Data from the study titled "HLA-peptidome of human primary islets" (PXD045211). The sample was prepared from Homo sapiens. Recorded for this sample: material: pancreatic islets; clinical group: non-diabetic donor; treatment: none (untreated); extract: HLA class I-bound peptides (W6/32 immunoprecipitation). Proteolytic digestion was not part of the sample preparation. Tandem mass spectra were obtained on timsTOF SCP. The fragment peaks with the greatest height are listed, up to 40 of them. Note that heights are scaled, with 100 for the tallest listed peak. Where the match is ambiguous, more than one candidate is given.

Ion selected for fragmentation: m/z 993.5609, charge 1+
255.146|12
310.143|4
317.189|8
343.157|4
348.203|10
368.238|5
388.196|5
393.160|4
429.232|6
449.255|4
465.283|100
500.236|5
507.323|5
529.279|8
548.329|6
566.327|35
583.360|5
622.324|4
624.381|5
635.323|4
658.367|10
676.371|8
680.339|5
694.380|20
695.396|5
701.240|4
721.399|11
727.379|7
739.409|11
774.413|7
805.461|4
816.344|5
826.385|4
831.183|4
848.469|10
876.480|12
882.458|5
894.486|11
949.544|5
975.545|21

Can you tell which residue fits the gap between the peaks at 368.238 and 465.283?
The gap is 97.045, which matches proline (P), residue mass 97.053.

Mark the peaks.
ion	m/z
y2+	255.146
y3+	368.238
y4+	465.283
y5+	566.327
y6+	694.380
b4+	529.279
b6+	739.409
b7+	876.480
y5-H2O+	548.329
y6-H2O+	676.371
b6-H2O+	721.399
a7+	848.469
prec-H2O+	975.545
int PLH	348.203
int TPLH	449.255

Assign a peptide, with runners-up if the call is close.
1. LWQTPLHV, probability 99%